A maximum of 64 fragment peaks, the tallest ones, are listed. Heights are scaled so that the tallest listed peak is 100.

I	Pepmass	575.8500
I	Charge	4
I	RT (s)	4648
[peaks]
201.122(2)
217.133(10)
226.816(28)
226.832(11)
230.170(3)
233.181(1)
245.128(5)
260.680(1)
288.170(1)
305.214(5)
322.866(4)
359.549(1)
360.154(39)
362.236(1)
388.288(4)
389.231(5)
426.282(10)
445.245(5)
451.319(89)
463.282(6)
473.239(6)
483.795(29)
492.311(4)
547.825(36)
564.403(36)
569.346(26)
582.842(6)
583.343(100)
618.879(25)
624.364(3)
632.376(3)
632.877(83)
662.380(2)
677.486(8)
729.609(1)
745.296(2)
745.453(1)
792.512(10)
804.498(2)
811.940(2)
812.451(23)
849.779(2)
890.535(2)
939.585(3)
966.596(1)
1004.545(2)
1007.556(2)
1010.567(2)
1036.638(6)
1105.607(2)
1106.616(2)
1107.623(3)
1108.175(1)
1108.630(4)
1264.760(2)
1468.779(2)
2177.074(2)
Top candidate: (tmtpro)-NK(tmtpro)DQAVPFDLIK(tmtpro)
Posterior probability: 99%
Other candidates: none close
Modifications: a TMTpro tag on the N-terminus, a TMTpro tag on K2 and a TMTpro tag on K12
Formula: C87[13C]21H177N19[15N]6O28
Calculated mass: 2299.3722 Da
Error: -0.5 ppm
Matched intensity: 74%
Protein match: Peptidyl-dipeptidase (dcp, Q6MII6)
Position in protein: 13-24
Taxon: Bdellovibrio bacteriovorus
Residues whose order the peaks leave open: N1-K2
Ion assignments: y1 at 451.32 | y2 at 564.40 | y3 at 677.49 | y4 at 792.51 | y5 at 939.59 | y6 at 1036.64 | b2^2+ at 426.28 | b3^2+ at 483.80 | b4^2+ at 547.83 | b5^2+ at 583.34 | b6^2+ at 632.88 | b9^2+ at 812.45 | b6-NH3^2+ at 624.36 | int. PF-CO at 217.13 | int. PF at 245.13 | int. PFD at 360.15 | int. PFDL at 473.24 | whole tag at 305.21

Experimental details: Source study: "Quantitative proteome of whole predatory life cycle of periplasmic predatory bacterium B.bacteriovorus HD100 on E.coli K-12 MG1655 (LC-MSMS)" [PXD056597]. Sample organism: Bdellovibrio bacteriovorus HD100. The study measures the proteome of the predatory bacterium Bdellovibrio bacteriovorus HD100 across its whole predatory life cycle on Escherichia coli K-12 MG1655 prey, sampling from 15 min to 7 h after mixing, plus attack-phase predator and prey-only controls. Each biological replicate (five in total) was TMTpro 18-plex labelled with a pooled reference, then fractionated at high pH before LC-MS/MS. The sample: strain: HD100 and K-12 MG1655; material: cell pellet; genotype: wild type; medium: Ca/HEPES buffer. The sample was digested using trypsin. Run on Orbitrap Fusion Lumos.